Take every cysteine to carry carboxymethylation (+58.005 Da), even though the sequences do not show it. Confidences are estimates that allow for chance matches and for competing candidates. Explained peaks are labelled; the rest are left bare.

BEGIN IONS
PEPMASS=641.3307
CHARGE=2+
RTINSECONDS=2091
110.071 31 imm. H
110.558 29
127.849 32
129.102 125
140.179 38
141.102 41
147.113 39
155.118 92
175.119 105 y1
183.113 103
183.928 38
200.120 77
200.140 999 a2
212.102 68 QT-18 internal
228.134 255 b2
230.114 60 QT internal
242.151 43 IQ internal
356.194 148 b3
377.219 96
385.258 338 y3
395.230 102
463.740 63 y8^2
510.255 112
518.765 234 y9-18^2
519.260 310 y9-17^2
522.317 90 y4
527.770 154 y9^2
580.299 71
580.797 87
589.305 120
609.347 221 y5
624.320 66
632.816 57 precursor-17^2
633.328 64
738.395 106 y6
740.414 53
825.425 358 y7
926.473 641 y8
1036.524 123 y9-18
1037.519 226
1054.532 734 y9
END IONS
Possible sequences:
- NIQTSESHPLR | 99%
Formula: C53H88N18O19
Calculated monoisotopic mass: 1280.6473 Da
Precursor mass error: -0.4 ppm
Backbone bonds with an ion: 8 of 10
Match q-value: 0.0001
Source protein: Receptor-type tyrosine-protein phosphatase eta (PTPRJ, Q12913)
Location: 1186-1196
Taxon: Homo sapiens
Observed mass: 1280.647 Da

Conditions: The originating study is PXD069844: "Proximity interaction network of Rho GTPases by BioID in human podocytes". Species of origin: Homo sapiens. Doxycycline-induced BirA-Rho GTPase, 50 uM biotin 16 h, RIPA lysis, streptavidin pulldown, gel stacking band, trypsin digestion, nanoLC 3 h gradient, Orbitrap Fusion HCD, Mascot search. The sample: material: immortalized podocytes, streptavidin pulldown; treatment: BioID bait Rac1; genotype: nucleotide-free mutant. Protease: trypsin. Spectra were acquired on Orbitrap Fusion.